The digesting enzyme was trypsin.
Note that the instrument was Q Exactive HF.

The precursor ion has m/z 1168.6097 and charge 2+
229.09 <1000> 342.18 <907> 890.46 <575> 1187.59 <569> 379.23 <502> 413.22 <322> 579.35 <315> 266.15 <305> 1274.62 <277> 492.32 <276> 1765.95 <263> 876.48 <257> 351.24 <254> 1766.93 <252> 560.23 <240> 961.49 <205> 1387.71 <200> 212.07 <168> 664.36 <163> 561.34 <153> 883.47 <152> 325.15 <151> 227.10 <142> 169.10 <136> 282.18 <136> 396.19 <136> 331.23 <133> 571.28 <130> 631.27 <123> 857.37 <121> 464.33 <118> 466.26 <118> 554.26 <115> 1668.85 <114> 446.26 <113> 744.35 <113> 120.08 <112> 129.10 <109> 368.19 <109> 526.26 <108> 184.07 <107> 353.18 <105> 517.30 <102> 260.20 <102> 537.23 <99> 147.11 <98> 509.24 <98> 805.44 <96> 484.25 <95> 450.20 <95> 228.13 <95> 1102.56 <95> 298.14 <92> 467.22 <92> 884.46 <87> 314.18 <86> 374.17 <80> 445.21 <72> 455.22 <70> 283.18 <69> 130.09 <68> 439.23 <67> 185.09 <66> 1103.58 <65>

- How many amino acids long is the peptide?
  It contains 23 residues.

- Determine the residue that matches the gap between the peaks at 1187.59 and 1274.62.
  The match is serine (S): gap 87.03, residue mass 87.03.

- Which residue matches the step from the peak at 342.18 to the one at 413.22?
  Observed difference: 71.04. Matching residue: alanine (A). Residue mass: 71.04.

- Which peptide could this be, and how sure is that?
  {"NNLAASPPAILSPEAPEFADALK": 0.99}

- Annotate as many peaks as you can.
  147.11	y1+
260.20	y2+
331.23	y3+
446.26	y4+
517.30	y5+
664.36	y6+
890.46	y8+
961.49	y9+
1187.59	y11+
1274.62	y12+
1387.71	y13+
1765.95	y17+
883.47	y17++
229.09	b2+
342.18	b3+
413.22	b4+
484.25	b5+
571.28	b6+
129.10	y1-H2O+
130.09	y1-NH3+
212.07	b2-NH3+
325.15	b3-NH3+
396.19	b4-NH3+
467.22	b5-NH3+
554.26	b6-NH3+
314.18	a3+
169.10	int. PA
185.09	int. SP
227.10	int. PE
228.13	int. NL
266.15	int. PPA
282.18	int. PAI
298.14	int. PEA
353.18	int. ASPP
374.17	int. PEF
379.23	int. PPAI
445.21	int. APEF
492.32	int. PPAIL
560.23	int. PEFAD
579.35	int. PPAILS
631.27	int. PEFADA
120.08	immonium F

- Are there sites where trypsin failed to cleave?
  None.